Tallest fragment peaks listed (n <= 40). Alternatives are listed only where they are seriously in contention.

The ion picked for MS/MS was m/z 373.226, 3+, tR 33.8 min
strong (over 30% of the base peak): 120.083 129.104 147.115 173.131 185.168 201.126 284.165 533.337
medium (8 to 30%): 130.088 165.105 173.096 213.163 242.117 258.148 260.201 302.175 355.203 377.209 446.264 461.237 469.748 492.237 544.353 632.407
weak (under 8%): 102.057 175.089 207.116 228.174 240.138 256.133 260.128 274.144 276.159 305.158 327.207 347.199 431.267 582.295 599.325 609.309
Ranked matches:
1. VKVLSVDTEK	high
Molecular formula: C49H88N12O17 | Theoretical neutral mass: 1116.6390 Da | Share of listed intensity explained: 24% | Bond coverage: 5 of 9 | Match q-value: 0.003 | Taxon: Brochothrix thermosphacta | Stretches of unproven order: V1-K2, V3-V6
Ions assigned: y1 = 147.115, y2 = 276.159, y3 = 377.209, y4 = 492.237, b2 = 228.174, y1-H2O = 129.104, y1-NH3 = 130.088, y2-H2O = 258.148, immonium E = 102.057

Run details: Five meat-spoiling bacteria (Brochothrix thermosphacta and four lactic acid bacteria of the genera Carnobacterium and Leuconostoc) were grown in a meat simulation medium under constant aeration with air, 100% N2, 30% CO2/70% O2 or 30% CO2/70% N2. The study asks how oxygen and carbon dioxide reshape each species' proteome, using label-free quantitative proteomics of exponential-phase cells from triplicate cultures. Recorded for this sample: material: bacterial cells; medium: meat simulation medium; time: exponential growth phase. Digest: trypsin. The fragmentation method was HCD, and the measurements were made on Q Exactive HF-X.